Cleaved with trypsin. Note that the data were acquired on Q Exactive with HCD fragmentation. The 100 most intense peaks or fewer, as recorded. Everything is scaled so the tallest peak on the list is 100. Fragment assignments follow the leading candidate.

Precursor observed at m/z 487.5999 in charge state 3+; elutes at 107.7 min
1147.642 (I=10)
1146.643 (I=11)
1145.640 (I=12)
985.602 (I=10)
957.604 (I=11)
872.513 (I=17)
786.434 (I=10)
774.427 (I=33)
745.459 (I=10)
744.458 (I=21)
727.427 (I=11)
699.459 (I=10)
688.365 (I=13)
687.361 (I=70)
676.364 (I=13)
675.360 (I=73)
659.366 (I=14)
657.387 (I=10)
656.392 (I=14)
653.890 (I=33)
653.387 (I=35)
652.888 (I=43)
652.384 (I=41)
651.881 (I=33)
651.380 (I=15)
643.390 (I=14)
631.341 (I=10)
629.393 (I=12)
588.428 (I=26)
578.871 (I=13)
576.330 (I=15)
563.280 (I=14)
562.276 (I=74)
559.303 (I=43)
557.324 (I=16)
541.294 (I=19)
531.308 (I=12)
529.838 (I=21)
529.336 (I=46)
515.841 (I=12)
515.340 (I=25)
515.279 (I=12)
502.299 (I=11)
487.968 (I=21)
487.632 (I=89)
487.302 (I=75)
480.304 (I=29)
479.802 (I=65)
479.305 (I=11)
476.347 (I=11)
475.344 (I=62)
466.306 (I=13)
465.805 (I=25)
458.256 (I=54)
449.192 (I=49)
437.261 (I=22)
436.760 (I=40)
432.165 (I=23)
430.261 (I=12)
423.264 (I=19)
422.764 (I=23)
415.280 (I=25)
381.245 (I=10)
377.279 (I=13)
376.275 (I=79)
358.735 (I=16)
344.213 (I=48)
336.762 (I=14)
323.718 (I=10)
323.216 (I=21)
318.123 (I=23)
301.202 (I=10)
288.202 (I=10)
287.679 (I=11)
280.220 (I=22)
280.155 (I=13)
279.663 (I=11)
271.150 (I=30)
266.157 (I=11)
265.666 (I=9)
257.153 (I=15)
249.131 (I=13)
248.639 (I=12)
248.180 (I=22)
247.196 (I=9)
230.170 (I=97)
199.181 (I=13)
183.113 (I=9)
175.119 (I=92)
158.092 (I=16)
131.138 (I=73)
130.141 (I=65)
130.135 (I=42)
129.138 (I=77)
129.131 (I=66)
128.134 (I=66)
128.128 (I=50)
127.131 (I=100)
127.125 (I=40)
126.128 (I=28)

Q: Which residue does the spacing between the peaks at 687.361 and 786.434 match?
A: A residue mass of 99.068, that of valine (V), matches the observed gap of 99.073.

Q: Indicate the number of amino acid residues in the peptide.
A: The peptide is 10 residues long.

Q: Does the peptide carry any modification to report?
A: Yes (a TMT 6/10/11-plex tag on the N-terminus and carbamidomethylation on C9).

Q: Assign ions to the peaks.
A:
mz,ion
126.128,tag reporter
127.125,tag reporter
127.131,tag reporter
128.128,tag reporter
128.134,tag reporter
129.131,tag reporter
129.138,tag reporter
130.135,tag reporter
130.141,tag reporter
131.138,tag reporter
158.092,y(1)-NH3
175.119,y(1)
230.170,cleaved tag
318.123,y(2)-NH3
344.213,b(1)
430.261,a(2)
432.165,y(3)-NH3
449.192,y(3)
458.256,b(2)
531.308,a(3)
541.294,b(3)-H2O
559.303,b(3)
562.276,y(4)
563.280,y(4)+i
659.366,a(4)
675.360,y(5)
676.364,y(5)+i
687.361,b(4)
688.365,b(4)+i
774.427,y(6)
786.434,b(5)

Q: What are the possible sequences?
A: (tmt)-NNTQVLINC(cam)R
Confidence in the match: high

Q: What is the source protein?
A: Small nuclear ribonucleoprotein Sm D2 (SNRPD2, P62316), residues 38 to 47.

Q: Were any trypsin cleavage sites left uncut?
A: None were missed.

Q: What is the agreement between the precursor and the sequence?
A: By calculation the m/z is 487.5996, which means an error of +0.7 ppm.